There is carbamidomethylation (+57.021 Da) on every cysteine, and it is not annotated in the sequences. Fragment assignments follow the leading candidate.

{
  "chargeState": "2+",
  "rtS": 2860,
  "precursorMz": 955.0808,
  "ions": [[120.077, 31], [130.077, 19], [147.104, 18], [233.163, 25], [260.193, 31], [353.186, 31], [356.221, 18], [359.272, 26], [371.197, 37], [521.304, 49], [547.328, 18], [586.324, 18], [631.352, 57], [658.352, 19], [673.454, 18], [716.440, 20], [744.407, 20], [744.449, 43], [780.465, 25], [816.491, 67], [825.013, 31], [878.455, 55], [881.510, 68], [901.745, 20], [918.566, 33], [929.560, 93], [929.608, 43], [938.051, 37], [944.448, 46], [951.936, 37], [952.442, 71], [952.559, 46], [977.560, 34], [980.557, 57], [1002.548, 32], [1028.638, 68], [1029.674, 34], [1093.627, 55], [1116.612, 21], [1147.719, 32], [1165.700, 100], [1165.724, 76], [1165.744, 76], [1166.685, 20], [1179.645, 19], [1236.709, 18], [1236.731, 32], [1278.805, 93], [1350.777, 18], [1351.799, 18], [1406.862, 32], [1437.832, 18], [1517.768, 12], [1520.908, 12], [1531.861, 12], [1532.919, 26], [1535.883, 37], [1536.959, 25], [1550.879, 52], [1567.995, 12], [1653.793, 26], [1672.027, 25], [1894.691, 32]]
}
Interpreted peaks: 260.193 [y2 +LK], 359.272 [y3 +V], 929.608 [y8], 1165.724 [y10 +HV], 1278.805 [y11 +I], 1406.862 [y12 +Q], 825.013 [y14^2+ +LE], 631.352 [b5], 980.557 [b8 +IHV], 1093.627 [b9 +L], 547.328 [b9^2+], 1350.777 [b11 +EK], 1437.832 [b12 +S], 1550.879 [b13 +L], 1147.719 [y10-H2O], 816.491 [b14-H2O^2+], 233.163 [a2], 952.559 [a8]
Putative peptide: LFLEQIHVLEKSLVLK (99%)
Molecular formula: C91H153N21O23; Calculated monoisotopic mass: 1908.1448 Da; Measured neutral mass: 1908.147 Da

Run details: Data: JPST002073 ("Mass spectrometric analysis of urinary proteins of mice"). Sampled organism(s): Mus musculus. Sample details: material: urine. Peptides were generated by digestion with trypsin. The experiment used TripleTOF 5600 as its mass spectrometer.